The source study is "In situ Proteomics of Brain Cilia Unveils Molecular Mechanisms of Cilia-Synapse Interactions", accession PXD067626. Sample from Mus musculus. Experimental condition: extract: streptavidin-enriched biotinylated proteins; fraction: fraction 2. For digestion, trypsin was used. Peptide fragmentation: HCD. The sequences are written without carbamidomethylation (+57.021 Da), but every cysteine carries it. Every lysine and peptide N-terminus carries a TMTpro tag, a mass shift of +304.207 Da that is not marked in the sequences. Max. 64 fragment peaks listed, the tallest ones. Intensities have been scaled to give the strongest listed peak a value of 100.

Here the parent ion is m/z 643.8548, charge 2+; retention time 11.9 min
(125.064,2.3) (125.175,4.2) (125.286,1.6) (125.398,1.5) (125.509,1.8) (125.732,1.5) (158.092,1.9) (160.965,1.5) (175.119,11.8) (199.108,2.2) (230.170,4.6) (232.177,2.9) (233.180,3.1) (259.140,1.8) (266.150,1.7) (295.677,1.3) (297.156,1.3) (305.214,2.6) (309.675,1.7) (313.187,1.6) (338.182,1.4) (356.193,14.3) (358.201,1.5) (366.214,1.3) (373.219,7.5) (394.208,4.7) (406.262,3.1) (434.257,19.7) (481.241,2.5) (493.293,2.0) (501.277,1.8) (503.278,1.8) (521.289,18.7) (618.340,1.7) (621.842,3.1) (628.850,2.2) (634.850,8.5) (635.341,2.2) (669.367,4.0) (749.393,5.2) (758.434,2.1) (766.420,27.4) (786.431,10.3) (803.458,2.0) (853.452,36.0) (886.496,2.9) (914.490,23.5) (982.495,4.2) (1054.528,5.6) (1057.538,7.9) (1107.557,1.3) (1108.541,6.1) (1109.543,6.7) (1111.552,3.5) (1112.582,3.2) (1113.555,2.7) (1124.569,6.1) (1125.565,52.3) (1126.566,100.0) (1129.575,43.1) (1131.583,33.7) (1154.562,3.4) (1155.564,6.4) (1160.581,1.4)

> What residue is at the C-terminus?
That is arginine (R).

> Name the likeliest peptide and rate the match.
1. ESPPAQPTR (0.99)

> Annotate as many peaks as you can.
y8 853.452, y7 766.420, b6 914.490, b1 434.257, b2 521.289, y3-NH3 356.193, y1 175.119, b5 786.431, parent-H2O^2 634.850, y3 373.219, y7-NH3 749.393, internal PPAQ 394.208, y6 669.367, b8 1112.582, a1 406.262, a6 886.496, tag ion 305.214, parent-NH3^2 635.341, a5 758.434, a2 493.293, y1-NH3 158.092, y4 501.277, b2-H2O 503.278, y2-NH3 259.140, b3 618.340, internal PPA 266.150, internal PAQ 297.156